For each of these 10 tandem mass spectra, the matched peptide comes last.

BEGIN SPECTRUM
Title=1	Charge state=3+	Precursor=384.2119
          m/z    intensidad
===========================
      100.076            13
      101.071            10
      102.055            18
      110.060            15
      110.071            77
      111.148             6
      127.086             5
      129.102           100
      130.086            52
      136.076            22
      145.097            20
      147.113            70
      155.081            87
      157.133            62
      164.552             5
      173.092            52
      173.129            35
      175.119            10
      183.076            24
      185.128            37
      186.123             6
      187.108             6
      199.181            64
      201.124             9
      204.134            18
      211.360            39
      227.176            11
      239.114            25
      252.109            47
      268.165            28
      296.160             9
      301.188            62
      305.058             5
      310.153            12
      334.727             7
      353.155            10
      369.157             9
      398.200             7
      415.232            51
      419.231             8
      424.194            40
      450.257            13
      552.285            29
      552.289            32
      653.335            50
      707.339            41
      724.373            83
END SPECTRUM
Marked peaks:
147.11 → y_1 +K
204.13 → y_2 +G
301.19 → y_3 +P
415.23 → y_4 +N
552.29 → y_5 +H
653.34 → y_6 +T
724.37 → y_7 +A
419.23 → y_8²⁺ +I
129.10 → y_1-H2O
130.09 → y_1-NH3
186.12 → y_2-H2O
187.11 → y_2-NH3
398.20 → y_4-NH3
183.08 → b_2-H2O
296.16 → b_3-H2O
102.06 → a_1
173.09 → a_2
127.09 → internal PG-CO
155.08 → internal PG
157.13 → internal AI-CO
185.13 → internal AI
199.18 → internal II-CO
227.18 → internal II
239.11 → internal TH
252.11 → internal HN
310.15 → internal ATH
353.16 → internal THN
424.19 → internal ATHN
110.07 → immonium H
Proposed peptide: EAIIATHNPGK
Probability correct: 99%
Mods: none | Precursor error: -0.3 ppm | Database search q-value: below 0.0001 | Source protein: dITP/XTP pyrophosphatase (ysnA, P94558) | Protein positions: 6-16 | Species: Bacillus subtilis

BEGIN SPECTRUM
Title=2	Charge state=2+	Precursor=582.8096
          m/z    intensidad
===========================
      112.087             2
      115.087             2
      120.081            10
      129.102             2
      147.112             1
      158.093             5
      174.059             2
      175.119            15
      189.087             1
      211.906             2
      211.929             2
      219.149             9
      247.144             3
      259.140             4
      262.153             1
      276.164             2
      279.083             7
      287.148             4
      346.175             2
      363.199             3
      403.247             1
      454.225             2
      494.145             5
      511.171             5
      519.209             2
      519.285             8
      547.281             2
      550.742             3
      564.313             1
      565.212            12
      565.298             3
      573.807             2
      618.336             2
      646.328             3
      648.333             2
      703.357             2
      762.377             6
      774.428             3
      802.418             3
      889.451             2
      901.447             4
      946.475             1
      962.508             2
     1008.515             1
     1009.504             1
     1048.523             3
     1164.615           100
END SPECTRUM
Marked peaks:
175.12 → y_1 +R
276.16 → y_2 +T
363.20 → y_3 +S
519.29 → y_5 +GV
648.33 → y_6 +E
762.38 → y_7 +N
247.14 → b_2 +VF
403.25 → b_3 +R
646.33 → b_5 +NE
703.36 → b_6 +G
802.42 → b_7 +V
889.45 → b_8 +S
158.09 → y_1-NH3
259.14 → y_2-NH3
346.18 → y_3-NH3
901.45 → y_8-NH3
1048.52 → y_9-NH3
219.15 → a_2
618.34 → a_5
774.43 → a_7
573.81 → precursor-H2O²⁺
1164.62 → precursor
112.09 → immonium R-NH3
120.08 → immonium F
Proposed peptide: VFRNEGVSTR
Probability correct: 99%
Mods: none | Precursor error: -0.1 ppm | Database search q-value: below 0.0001 | Source protein: Lysine--tRNA ligase (lysS, P37477) | Protein positions: 257-266 | Species: Bacillus subtilis

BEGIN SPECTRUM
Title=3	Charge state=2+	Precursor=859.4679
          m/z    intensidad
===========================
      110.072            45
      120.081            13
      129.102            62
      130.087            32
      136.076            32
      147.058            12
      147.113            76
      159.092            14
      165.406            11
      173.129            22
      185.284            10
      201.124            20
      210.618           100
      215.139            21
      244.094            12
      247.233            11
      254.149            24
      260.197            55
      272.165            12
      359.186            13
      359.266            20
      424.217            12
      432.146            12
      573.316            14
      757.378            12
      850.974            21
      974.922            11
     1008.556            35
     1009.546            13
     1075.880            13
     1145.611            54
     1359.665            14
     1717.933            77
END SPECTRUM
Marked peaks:
147.11 → y_1 +K
260.20 → y_2 +L
359.27 → y_3 +V
1008.56 → y_8
1145.61 → y_9 +H
272.17 → b_3 +ASI
359.19 → b_4 +S
573.32 → b_6 +TL
1359.67 → b_12
129.10 → y_1-H2O
130.09 → y_1-NH3
254.15 → b_3-H2O
1717.93 → precursor
173.13 → internal SI-CO
201.12 → internal SI
215.14 → internal TL
110.07 → immonium H
120.08 → immonium F
Proposed peptide: ASISTLHSFC[+71.0371]LQVLK
Probability correct: 90%
Source protein: ATP-dependent helicase/nuclease subunit A (addA, P23478) | Protein positions: 104-118 | Species: Bacillus subtilis

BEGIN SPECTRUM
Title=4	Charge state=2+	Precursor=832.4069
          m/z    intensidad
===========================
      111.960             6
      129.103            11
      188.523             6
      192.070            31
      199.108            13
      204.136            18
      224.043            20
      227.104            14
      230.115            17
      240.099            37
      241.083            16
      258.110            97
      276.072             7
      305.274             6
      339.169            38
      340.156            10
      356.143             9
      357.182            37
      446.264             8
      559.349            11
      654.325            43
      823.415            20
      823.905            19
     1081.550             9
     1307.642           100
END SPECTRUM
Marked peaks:
204.14 → y_2 +GK
446.26 → y_4 +EL
559.35 → y_5 +I
1081.55 → y_9
1307.64 → y_11 +PE
654.33 → y_11²⁺
258.11 → b_2 +QE
357.18 → b_3 +V
129.10 → y_1-H2O
240.10 → b_2-H2O
241.08 → b_2-NH3
339.17 → b_3-H2O
340.16 → b_3-NH3
230.12 → a_2
823.42 → precursor-H2O²⁺
823.91 → precursor-NH3²⁺
199.11 → internal PE-CO
227.10 → internal PE
Proposed peptide: QEVPEEEYTIELGK
Probability correct: 90%
Mods: none | Precursor error: +0.2 ppm | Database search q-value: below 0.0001 | Source protein: Pyruvate dehydrogenase E1 component subunit beta (pdhB, P21882) | Protein positions: 182-195 | Species: Bacillus subtilis

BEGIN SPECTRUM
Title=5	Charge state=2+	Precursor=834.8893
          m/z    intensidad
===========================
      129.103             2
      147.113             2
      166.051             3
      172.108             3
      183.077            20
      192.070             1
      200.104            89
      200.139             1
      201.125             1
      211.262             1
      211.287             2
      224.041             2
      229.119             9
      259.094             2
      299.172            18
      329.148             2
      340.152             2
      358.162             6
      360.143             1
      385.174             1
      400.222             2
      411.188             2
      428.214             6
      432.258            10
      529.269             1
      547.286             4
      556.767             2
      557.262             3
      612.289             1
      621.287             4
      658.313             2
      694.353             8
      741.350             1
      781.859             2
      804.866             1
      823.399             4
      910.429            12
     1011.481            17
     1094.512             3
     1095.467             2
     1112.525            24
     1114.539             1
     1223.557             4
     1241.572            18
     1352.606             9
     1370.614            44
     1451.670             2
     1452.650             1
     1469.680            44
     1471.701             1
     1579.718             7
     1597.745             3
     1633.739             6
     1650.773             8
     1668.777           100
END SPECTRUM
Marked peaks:
147.11 → y_1 +K
432.26 → y_3 +RE
547.29 → y_4 +D
694.35 → y_5 +F
823.40 → y_6 +E
910.43 → y_7 +S
1011.48 → y_8 +T
1112.53 → y_9 +T
556.77 → y_9²⁺
1241.57 → y_10 +E
621.29 → y_10²⁺
1370.61 → y_11 +E
1469.68 → y_12 +V
1597.75 → y_13 +Q
200.10 → b_2 +AQ
299.17 → b_3 +V
428.21 → b_4 +E
557.26 → b_5 +E
658.31 → b_6 +T
129.10 → y_1-H2O
529.27 → y_4-H2O
1094.51 → y_9-H2O
1223.56 → y_10-H2O
612.29 → y_10-H2O²⁺
1352.61 → y_11-H2O
1451.67 → y_12-H2O
1452.65 → y_12-NH3
1579.72 → y_13-H2O
183.08 → b_2-NH3
411.19 → b_4-NH3
741.35 → b_7-H2O
172.11 → a_2
400.22 → a_4
1668.78 → precursor
201.13 → internal VE-CO
229.12 → internal VE
259.09 → internal EE
340.15 → internal VEE-H2O
358.16 → internal VEE
360.14 → internal EET
Proposed peptide: AQVEETTSEFDREK
Probability correct: 99%
Mods: none | Precursor error: +0.1 ppm | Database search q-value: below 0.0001 | Source protein: Chaperonin GroEL (groEL, P28598) | Protein positions: 349-362 | Species: Bacillus subtilis

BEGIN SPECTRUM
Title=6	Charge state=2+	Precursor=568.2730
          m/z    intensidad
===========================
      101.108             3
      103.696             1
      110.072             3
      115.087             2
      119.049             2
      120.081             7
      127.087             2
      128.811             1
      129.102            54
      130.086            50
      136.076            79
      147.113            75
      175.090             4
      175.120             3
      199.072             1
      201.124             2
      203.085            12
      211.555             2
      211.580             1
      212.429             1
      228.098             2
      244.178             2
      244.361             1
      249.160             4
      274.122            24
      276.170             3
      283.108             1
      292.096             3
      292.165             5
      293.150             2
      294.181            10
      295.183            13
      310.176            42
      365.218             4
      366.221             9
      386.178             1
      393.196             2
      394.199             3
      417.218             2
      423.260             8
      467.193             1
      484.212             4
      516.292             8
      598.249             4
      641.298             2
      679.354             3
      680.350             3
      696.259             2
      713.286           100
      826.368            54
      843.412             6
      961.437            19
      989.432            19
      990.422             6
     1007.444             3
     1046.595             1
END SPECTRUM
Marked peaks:
147.11 → y_1 +K
310.18 → y_2 +Y
423.26 → y_3 +I
199.07 → b_2 +[-17.0265]-QS
484.21 → b_4 +ER
713.29 → b_6 +ND
826.37 → b_7 +I
989.43 → b_8 +Y
129.10 → y_1-H2O
130.09 → y_1-NH3
292.17 → y_2-H2O
293.15 → y_2-NH3
467.19 → b_4-NH3
696.26 → b_6-NH3
961.44 → a_8
386.18 → internal RND
101.11 → immonium K
136.08 → immonium Y
Proposed peptide: [-17.0265]-QSERNDIYK
Probability correct: 99%
Mods: cyclisation to pyroglutamate on the N-terminus | Precursor error: +0.8 ppm | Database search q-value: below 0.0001 | Source protein: Glutamate--tRNA ligase (gltX, P22250) | Protein positions: 85-93 | Species: Bacillus subtilis

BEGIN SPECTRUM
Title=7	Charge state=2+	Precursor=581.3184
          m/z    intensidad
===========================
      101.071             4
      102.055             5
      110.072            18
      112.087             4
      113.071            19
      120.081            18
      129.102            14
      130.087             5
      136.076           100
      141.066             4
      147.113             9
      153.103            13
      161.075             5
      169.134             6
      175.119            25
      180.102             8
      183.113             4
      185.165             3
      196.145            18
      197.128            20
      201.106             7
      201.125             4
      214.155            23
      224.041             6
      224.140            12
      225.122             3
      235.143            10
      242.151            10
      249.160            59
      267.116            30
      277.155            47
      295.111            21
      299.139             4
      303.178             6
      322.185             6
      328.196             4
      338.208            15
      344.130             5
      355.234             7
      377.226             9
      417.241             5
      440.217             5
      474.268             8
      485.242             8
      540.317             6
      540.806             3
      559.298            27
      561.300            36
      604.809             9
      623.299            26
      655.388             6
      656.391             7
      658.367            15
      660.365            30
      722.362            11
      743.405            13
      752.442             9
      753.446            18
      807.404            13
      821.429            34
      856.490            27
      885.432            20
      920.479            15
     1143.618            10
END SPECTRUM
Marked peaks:
175.12 → y_1 +R
474.27 → y_4 +GIE
561.30 → y_5 +S
660.37 → y_6 +V
807.40 → y_7 +M[+15.9949]
242.15 → b_2 +QL
355.23 → b_3 +L
743.41 → y_7-CH4SO
856.49 → y_8-CH4SO
224.14 → b_2-H2O
225.12 → b_2-NH3
338.21 → b_3-NH3
485.24 → b_4-NH3
101.07 → a_1
214.16 → a_2
102.06 → immonium E
112.09 → immonium R-NH3
Proposed peptide: QLLM[+15.9949]VSGIER
Probability correct: 99%
Mods: oxidation on M4 | Precursor error: -0.1 ppm | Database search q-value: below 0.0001 | Source protein: Aspartate--tRNA(Asp/Asn) ligase (aspS, O32038) | Protein positions: 205-214 | Species: Bacillus subtilis

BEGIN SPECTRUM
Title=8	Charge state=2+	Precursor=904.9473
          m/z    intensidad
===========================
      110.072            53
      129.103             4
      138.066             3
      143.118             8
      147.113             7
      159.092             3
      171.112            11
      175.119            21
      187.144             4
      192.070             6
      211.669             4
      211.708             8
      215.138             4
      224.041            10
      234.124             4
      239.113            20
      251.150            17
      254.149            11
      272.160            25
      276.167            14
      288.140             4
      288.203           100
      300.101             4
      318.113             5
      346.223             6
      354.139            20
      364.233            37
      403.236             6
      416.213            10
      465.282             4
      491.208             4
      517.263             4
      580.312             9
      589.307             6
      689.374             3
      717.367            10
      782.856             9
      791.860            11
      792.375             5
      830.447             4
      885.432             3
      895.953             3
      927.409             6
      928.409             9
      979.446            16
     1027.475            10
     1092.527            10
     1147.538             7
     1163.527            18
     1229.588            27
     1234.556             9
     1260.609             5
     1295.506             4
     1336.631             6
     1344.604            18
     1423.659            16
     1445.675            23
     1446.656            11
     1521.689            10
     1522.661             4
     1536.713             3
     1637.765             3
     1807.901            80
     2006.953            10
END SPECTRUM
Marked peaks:
175.12 → y_1 +R
288.20 → y_2 +L
403.24 → y_3 +D
589.31 → y_4 +W
979.45 → y_7 +QMM
1092.53 → y_8 +I
1229.59 → y_9 +H
1344.60 → y_10 +D
1445.68 → y_11 +T
791.86 → y_12²⁺ +H
364.23 → b_3 +LLH
465.28 → b_4 +T
580.31 → b_5 +D
717.37 → b_6 +H
830.45 → b_7 +I
1521.69 → b_12
782.86 → y_12-H2O²⁺
346.22 → b_3-H2O
689.37 → a_6
895.95 → precursor-H2O²⁺
239.11 → internal HT
251.15 → internal LH
354.14 → internal HTD
110.07 → immonium H
159.09 → immonium W
Proposed peptide: LLHTDHIQMMWDLR
Probability correct: 99%
Mods: none | Precursor error: -3.4 ppm | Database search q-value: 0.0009 | Source protein: 5-amino-6-(5-phospho-D-ribitylamino)uracil phosphatase YcsE (ycsE, P42962) | Protein positions: 90-103 | Species: Bacillus subtilis

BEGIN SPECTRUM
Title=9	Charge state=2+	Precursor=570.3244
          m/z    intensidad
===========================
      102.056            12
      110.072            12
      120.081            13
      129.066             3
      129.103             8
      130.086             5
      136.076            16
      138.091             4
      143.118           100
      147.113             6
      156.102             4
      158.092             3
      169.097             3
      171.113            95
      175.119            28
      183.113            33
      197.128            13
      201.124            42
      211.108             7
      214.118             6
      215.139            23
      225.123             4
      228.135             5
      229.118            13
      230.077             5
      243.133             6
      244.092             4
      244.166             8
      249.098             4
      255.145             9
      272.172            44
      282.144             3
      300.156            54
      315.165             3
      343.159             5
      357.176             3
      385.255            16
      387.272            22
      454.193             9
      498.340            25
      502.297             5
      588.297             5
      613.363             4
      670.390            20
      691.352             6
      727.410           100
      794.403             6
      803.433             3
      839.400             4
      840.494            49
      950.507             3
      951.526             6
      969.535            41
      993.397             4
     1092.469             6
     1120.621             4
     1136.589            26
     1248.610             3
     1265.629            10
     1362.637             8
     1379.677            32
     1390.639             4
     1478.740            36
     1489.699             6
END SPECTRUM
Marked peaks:
175.12 → y_1 +R
272.17 → y_2 +P
385.26 → y_3 +I
498.34 → y_4 +I
613.36 → y_5 +D
670.39 → y_6 +G
727.41 → y_7 +G
840.49 → y_8 +I
969.54 → y_9 +E
171.11 → b_2 +AV
300.16 → b_3 +E
158.09 → y_1-NH3
255.15 → y_2-NH3
951.53 → y_9-H2O
282.14 → b_3-H2O
143.12 → a_2
201.12 → internal VE-CO
211.11 → internal VE-H2O
215.14 → internal EI-CO
225.12 → internal EI-H2O
228.14 → internal IGG
229.12 → internal VE
230.08 → internal GGD
243.13 → internal EI
343.16 → internal IGGD
357.18 → internal EIGG
102.06 → immonium E
Proposed peptide: AVEIGGDIIPR
Probability correct: 99%
Mods: none | Precursor error: -0.3 ppm | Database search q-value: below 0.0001 | Source protein: 3-phosphoshikimate 1-carboxyvinyltransferase (aroA, P20691) | Protein positions: 299-309 | Species: Bacillus subtilis

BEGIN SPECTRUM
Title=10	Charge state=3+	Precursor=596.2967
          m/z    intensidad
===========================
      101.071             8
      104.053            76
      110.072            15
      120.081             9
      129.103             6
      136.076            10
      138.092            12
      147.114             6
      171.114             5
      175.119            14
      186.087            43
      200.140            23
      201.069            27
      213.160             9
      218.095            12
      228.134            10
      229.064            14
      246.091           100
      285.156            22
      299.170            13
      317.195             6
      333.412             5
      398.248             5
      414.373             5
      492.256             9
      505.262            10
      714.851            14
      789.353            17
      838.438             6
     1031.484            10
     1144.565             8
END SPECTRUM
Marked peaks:
175.12 → y_1 +R
317.20 → y_3 +AA
505.26 → y_5 +GM
789.35 → y_7 +HM[+15.9949]
1031.48 → y_9 +EL
1144.57 → y_10 +L
714.85 → y_13²⁺ +GQV
246.09 → b_2 +MN
838.44 → y_8-CH4SO
229.06 → b_2-NH3
218.10 → a_2
171.11 → internal IG
186.09 → internal GQ
200.14 → internal NI-CO
213.16 → internal VL
228.13 → internal NI
285.16 → internal NIG
299.17 → internal IGQ
101.07 → immonium Q
104.05 → immonium M
110.07 → immonium H
Proposed peptide: MNIGQVLELHM[+15.9949]GMAAR
Probability correct: 90%
Alternative assignments: MNIGQVLELHMGM[+15.9949]AAR - 10%
The peaks do not settle the modification site.
Mods: oxidation on M11 | Precursor error: -0.3 ppm | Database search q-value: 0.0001 | Source protein: DNA-directed RNA polymerase subunit beta (rpoB, P37870) | Protein positions: 966-981 | Species: Bacillus subtilis

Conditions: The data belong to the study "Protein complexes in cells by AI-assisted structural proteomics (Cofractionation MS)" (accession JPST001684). The biological material was derived from Bacillus subtilis subsp. subtilis str. 168. Enzyme: trypsin. The experiment used Q Exactive as its mass spectrometer.